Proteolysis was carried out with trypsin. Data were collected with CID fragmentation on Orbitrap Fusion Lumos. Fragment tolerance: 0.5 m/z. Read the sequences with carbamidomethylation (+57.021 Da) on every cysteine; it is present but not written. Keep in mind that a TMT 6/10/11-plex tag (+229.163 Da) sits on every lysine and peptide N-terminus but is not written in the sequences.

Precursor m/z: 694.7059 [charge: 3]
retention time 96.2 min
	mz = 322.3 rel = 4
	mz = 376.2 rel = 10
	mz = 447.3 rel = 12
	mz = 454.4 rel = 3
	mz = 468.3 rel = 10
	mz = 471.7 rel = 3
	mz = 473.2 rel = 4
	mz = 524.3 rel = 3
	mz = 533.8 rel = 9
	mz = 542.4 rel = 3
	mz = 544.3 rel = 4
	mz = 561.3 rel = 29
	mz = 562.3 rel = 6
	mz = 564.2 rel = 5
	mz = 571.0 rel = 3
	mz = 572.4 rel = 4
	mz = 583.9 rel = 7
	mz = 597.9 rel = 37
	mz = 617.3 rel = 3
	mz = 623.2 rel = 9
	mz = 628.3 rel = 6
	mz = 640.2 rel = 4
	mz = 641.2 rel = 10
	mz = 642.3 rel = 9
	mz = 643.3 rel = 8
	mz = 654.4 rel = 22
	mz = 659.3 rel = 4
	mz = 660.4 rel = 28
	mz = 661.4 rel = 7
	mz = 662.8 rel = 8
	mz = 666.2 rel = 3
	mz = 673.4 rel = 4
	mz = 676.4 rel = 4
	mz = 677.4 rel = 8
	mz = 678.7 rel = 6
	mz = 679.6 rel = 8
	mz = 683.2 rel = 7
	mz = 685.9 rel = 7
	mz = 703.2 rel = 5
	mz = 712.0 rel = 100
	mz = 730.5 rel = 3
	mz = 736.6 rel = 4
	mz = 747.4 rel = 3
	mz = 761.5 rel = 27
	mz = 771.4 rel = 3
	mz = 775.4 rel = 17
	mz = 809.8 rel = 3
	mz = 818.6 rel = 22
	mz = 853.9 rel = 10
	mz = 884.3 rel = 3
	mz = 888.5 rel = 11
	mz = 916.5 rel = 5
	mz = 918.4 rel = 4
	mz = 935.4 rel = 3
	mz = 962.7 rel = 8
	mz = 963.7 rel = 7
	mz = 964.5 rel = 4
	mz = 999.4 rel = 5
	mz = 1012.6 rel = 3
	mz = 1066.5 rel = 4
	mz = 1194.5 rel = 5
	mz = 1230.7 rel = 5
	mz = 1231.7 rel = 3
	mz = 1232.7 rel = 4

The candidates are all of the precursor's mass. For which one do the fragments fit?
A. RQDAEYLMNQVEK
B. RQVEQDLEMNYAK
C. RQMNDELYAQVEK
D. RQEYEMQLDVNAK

Selected: D, RQEYEMQLDVNAK. Totals of matched b and y ions: 2 for A, 6 for B, 4 for C and 19 for D.

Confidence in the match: 0.99
Fragment ions:
| m/z | ion |
|---|---|
| 376.2 | y1 |
| 447.3 | y2 |
| 468.3 | b5++ |
| 533.8 | b6++ |
| 544.3 | y3-NH3 |
| 561.3 | y3 |
| 562.3 | y3 isotope |
| 597.9 | b7++ |
| 654.4 | b8++ |
| 660.4 | y4 |
| 661.4 | y4 isotope |
| 712.0 | b9++ |
| 761.5 | b10++ |
| 775.4 | y5 |
| 818.6 | b11++ |
| 853.9 | b12++ |
| 888.5 | y6 |
| 918.4 | b5-NH3 |
| 935.4 | b5 |
| 1066.5 | b6 |
| 1194.5 | b7 |